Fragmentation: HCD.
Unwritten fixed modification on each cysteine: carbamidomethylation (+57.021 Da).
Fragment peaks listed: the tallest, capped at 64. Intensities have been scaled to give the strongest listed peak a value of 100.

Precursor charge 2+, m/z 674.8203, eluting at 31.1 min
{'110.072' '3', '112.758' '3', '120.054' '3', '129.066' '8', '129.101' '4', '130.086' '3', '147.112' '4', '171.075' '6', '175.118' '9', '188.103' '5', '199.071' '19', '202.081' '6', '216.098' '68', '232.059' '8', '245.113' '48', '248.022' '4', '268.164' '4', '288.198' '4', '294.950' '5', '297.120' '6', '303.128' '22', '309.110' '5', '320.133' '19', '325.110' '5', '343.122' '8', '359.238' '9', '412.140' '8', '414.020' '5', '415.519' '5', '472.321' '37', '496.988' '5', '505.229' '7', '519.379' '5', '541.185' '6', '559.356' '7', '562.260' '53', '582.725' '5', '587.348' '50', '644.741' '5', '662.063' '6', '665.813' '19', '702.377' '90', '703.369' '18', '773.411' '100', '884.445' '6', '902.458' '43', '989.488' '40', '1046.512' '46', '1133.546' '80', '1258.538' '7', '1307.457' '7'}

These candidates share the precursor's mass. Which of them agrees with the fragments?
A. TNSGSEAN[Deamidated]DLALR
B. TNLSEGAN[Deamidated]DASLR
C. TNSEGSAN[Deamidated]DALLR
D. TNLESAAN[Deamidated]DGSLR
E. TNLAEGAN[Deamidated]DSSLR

(A)
b and y ions matched to peaks: 13 for A, 4 for B, 10 for C, 4 for D and 4 for E.

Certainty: 0.99
Peak annotations: 175.118 [y1+], 188.103 [a2+], 199.071 [b2-NH3+], 202.081 [internal-NS], 216.098 [b2+], 288.198 [y2+], 303.128 [b3+], 343.122 [b4-NH3+], 359.238 [y3+], 472.321 [y4+], 587.348 [y5+], 665.813 [parent-H2O++], 702.377 [y6+], 773.411 [y7+], 884.445 [y8-H2O+], 902.458 [y8+], 989.488 [y9+], 1046.512 [y10+], 1133.546 [y11+]